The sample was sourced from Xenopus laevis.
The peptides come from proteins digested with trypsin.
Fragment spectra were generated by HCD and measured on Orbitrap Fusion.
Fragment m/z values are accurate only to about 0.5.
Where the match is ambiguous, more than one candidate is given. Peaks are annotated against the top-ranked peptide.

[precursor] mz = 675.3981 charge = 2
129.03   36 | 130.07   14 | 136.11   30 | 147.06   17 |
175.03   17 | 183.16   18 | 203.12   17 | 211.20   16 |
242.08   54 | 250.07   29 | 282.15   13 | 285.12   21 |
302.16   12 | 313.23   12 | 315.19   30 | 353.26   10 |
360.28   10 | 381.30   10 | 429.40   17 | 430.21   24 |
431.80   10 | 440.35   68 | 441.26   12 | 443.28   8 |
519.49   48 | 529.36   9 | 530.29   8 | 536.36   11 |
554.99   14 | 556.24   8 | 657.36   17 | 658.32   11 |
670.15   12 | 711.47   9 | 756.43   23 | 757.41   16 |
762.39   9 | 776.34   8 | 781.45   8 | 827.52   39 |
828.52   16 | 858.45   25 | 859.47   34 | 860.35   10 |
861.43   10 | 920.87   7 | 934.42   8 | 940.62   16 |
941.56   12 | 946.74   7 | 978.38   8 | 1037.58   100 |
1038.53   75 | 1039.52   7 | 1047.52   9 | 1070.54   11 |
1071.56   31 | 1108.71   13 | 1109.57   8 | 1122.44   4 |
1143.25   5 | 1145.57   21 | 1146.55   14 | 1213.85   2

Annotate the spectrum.
y1 +R 175.03 | y4 +TGP 430.21 | y5 +V 529.36 | y6 +Q 657.36 | y7 +V 756.43 | y8 +A 827.52 | y9 +L 940.62 | y10 +P 1037.58 | y10^2+ 519.49 | y11 +A 1108.71 | y11^2+ 554.99 | b2 +AG 129.03 | b3 +I 242.08 | b4 +A 313.23 | a4 285.12 | y8 iso1 828.52 | y9 iso1 941.56 | y10 iso1 1038.53 | y11 iso1 1109.57

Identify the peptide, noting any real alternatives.
AGIAPLAVQVTGPR 99%

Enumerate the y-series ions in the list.
y1, y4, y5, y6, y7, y8, y9, y10 and y11.

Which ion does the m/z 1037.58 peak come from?
The signal at m/z 1037.58 corresponds to y10, namely the last 10 residues (PLAVQVTGPR), charge 1+.

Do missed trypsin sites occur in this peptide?
No missed sites.